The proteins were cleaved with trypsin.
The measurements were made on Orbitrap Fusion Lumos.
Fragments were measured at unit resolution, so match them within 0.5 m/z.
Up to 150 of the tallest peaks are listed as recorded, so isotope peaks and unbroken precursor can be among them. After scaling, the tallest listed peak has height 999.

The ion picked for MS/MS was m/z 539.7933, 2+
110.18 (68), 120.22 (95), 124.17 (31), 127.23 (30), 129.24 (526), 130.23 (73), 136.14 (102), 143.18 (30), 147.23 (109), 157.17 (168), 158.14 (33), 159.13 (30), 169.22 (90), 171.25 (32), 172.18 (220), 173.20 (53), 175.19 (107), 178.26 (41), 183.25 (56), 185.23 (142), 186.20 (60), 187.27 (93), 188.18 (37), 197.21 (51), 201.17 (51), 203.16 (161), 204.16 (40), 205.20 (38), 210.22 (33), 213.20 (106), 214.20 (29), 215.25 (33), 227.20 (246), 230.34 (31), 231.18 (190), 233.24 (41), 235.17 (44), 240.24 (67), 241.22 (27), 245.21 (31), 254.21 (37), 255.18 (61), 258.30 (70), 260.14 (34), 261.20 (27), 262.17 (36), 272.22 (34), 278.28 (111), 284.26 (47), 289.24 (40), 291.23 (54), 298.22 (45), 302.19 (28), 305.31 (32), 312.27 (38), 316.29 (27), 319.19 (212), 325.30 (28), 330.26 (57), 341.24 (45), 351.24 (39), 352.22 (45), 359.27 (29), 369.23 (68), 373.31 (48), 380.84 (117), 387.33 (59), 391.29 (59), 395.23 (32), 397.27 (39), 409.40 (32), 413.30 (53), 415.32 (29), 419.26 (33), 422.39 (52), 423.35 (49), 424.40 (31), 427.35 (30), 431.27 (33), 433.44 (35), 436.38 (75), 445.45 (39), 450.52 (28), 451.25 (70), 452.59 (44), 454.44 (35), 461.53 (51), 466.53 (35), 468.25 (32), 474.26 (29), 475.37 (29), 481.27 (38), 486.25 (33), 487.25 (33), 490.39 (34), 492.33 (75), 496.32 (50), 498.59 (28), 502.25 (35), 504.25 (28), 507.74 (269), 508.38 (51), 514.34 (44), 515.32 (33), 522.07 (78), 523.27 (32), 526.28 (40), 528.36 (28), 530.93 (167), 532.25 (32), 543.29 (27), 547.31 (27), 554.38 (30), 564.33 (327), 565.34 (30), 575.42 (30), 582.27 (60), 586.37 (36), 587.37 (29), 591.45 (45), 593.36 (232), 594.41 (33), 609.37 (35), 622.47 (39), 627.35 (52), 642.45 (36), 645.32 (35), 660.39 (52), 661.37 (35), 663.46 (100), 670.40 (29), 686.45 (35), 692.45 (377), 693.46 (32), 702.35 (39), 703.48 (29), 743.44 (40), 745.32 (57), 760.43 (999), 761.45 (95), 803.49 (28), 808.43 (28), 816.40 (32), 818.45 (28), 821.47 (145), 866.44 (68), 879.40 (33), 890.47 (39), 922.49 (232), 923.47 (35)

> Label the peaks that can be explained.
  147.23 y1+
  278.28 y2+
  391.29 y3+
  492.33 y4+
  593.36 y5+
  692.45 y6+
  821.47 y7+
  922.49 y8+
  157.17 b2+
  486.25 b5+
  803.49 y7-H2O+
  369.23 b4-H2O+
  468.25 b5-H2O+
  670.40 b7-H2O+
  129.24 a2+
  359.27 a4+
  530.93 parent-H2O++
  594.41 y5+ isotope
  693.46 y6+ isotope
  923.47 y8+ isotope

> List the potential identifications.
1) GVTEVTTIMK - 0.99